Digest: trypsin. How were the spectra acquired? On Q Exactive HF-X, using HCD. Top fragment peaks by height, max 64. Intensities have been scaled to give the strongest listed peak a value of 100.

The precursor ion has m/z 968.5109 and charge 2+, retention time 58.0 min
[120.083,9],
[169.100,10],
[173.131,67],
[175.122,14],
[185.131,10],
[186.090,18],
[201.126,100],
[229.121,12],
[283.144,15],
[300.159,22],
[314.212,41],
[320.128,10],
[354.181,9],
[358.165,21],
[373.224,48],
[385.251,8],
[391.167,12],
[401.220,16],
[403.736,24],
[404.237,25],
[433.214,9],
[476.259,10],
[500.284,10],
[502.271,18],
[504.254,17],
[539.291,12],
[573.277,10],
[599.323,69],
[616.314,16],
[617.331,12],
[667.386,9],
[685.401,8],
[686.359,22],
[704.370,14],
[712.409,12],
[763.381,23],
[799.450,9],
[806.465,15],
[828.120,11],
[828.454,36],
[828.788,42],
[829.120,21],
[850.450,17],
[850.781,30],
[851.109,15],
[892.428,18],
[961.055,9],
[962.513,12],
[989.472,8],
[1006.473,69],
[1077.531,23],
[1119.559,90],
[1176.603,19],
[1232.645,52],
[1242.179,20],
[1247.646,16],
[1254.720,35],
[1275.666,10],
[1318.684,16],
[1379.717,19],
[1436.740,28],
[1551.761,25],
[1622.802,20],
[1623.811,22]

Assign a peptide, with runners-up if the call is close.
1. TVIAN[+0.9840]GFIINEFNEPTR - almost certain

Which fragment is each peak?
120.083 [Imm-F], 173.131 [a2+], 175.122 [y1+], 185.131 [int. IA], 201.126 [b2+], 300.159 [int. IAN[+0.9840]], 314.212 [b3+], 320.128 [int. N[+0.9840]GF], 373.224 [y3+], 385.251 [b4+], 391.167 [int. NEF], 433.214 [int. N[+0.9840]GFI], 502.271 [y4+], 504.254 [int. INEF], 539.291 [b6-H2O+], 616.314 [y5+], 686.359 [b7-H2O+], 704.370 [b7+], 763.381 [y6+], 799.450 [b8-H2O+], 892.428 [y7+], 1006.473 [y8+], 1119.559 [y9+], 1232.645 [y10+], 1379.717 [y11+], 1436.740 [y12+], 1551.761 [y13+], 1622.802 [y14+], 1623.811 [y14+ M+1]

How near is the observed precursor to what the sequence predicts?
Referenced to the computed m/z of 968.4942, the error is +17.3 ppm.